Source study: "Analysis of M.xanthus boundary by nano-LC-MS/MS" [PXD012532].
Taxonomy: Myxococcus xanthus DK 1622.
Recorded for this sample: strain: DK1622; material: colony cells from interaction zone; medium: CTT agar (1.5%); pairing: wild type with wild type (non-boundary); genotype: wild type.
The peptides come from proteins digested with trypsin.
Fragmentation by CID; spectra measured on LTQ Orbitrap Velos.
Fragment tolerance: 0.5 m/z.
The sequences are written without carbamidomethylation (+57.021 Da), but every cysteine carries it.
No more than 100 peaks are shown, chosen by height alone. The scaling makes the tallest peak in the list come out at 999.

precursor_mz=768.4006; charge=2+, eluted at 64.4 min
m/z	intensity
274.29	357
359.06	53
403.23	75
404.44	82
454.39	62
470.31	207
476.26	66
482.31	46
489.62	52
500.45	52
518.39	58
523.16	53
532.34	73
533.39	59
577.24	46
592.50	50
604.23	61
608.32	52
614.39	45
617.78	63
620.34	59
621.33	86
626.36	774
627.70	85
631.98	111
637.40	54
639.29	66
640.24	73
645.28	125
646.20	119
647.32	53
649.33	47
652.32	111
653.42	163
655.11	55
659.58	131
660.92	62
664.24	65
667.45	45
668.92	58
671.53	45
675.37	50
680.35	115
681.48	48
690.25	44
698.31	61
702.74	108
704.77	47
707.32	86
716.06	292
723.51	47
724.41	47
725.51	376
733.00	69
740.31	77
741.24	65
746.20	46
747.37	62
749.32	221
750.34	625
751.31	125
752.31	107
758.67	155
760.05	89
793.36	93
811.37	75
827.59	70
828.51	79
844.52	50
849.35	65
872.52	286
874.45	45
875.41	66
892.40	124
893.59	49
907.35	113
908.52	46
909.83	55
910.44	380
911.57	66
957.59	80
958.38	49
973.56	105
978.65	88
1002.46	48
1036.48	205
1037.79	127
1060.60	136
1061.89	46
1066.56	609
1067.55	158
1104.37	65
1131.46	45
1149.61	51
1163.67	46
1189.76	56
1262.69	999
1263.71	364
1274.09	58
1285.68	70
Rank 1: AFQESTFVRPVPAS
How sure: almost certain
Lower-ranked matches: none close
Mods: none; Theoretical neutral mass: 1534.7780 Da; Share of listed intensity explained: 50%; Bond coverage: 11 of 13; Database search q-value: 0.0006; Source protein: Hydrolase, alpha/beta fold family (MXAN_0201, Q1DFU0); Position in protein: 201-214; Organism: Myxococcus xanthus
Interpreted peaks:
1262.69: b11+
626.36: y6+
1066.56: b9+
910.44: b8+
725.51: y7+
1263.71: b11+ isotope
274.29: y3+
716.06: b13++
872.52: y8+
470.31: y5+
1067.55: b9+ isotope
1060.60: y10+
659.58: y12++
892.40: b8-H2O+
680.35: b12++
631.98: b11++
973.56: y9+
793.36: b7-H2O+
811.37: b7+
476.26: b4+
911.57: b8+ isotope
664.24: b6+
893.59: b8-H2O+ isotope
1163.67: b10+